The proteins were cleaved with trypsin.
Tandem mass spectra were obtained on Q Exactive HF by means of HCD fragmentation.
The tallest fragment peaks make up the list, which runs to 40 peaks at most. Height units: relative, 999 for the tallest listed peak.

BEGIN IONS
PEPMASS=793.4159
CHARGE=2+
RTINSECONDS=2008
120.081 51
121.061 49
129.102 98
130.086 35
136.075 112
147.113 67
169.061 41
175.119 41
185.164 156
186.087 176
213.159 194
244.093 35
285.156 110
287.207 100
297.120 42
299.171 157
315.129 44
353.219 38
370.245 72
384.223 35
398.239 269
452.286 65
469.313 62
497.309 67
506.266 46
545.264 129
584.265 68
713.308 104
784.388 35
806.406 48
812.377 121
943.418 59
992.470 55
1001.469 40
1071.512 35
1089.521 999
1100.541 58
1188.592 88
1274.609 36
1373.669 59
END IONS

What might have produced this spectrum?
VLGQVPGESNVEVMK
Confidence in the match: confident, 99%
Lower-ranked matches: none found

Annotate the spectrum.
- 129.102: y1-H2O
- 130.086: y1-NH3
- 147.113: y1
- 185.164: a2
- 186.087: internal-GQ
- 213.159: b2
- 285.156: internal-GQV
- 299.171: internal-LGQ
- 370.245: a4
- 398.239: b4
- 469.313: a5
- 497.309: b5
- 506.266: y4
- 545.264: y10++
- 584.265: internal-PGESNV
- 806.406: y7
- 992.470: y9
- 1071.512: y10-H2O
- 1089.521: y10
- 1188.592: y11
- 1373.669: y13